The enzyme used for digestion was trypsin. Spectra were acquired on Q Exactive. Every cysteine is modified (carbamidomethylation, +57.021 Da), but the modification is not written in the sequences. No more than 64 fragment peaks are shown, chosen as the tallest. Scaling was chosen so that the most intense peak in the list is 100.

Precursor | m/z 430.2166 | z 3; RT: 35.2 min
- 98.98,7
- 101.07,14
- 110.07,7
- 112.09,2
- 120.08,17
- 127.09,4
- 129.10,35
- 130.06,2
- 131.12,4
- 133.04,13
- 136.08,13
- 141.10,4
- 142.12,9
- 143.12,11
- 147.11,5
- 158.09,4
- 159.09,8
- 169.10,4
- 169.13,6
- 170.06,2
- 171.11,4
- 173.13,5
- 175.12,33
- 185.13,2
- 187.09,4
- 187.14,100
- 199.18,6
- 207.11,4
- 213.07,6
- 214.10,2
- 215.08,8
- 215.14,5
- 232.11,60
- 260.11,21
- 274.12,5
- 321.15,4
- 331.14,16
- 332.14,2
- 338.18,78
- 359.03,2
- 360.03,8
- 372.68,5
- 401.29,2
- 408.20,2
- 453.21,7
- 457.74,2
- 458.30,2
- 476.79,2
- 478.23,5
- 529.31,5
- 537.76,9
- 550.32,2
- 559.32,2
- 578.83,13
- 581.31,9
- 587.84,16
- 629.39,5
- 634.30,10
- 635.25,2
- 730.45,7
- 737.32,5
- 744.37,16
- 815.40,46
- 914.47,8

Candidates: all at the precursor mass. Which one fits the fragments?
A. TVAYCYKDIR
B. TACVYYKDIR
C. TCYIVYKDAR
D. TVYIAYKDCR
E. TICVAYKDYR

Candidate E: TICVAYKDYR. b and y ions that find a matching peak: 1 for A, 1 for B, 1 for C, 1 for D and 12 for E.

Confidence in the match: confident
Ions assigned: a2 at 187.14 | y2 at 338.18 | int(CV-CO) at 232.11 | y6 at 815.40 | y1 at 175.12 | int(CV) at 260.11 | y5 at 744.37 | int(CVA) at 331.14 | immonium Y at 136.08 | immonium C(cam) at 133.04 | int(VA-CO) at 143.12 | y8++ at 537.76 | y4 at 581.31 | y7 at 914.47 | y3 at 453.21 | int(IC) at 274.12 | int(AYKD) at 478.23 | y5++ at 372.68 | b2 at 215.14 | int(VA) at 171.11 | y2-NH3 at 321.15 | y1-NH3 at 158.09 | y6++ at 408.20 | y7++ at 457.74 | immonium R-NH3 at 112.09